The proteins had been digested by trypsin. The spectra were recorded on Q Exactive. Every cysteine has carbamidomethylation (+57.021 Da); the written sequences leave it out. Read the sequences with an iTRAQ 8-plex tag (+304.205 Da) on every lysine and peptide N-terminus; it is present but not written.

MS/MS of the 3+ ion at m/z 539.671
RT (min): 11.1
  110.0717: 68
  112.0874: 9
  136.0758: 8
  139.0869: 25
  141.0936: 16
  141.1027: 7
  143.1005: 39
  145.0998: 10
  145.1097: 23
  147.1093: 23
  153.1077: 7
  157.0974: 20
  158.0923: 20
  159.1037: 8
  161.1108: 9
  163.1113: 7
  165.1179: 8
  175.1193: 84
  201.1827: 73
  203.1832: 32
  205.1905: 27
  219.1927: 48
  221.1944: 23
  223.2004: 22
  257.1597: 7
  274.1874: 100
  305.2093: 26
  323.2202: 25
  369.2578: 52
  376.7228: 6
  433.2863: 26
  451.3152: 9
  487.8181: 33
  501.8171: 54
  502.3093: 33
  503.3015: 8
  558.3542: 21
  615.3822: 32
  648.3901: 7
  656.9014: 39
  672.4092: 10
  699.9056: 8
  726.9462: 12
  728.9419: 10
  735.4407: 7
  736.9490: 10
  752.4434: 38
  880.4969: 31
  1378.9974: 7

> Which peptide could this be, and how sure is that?
KQHLVEVR, 99%

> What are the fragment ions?
110.0717,immonium H
112.0874,immonium R-NH3
158.0923,y1-NH3
175.1193,y1
257.1597,y2-NH3
274.1874,y2
305.2093,cleaved tag
369.2578,b1 2+
376.7228,y6 2+
433.2863,b2 2+
501.8171,b3 2+
558.3542,b4 2+
615.3822,y5
672.4092,b6 2+
752.4434,y6
880.4969,y7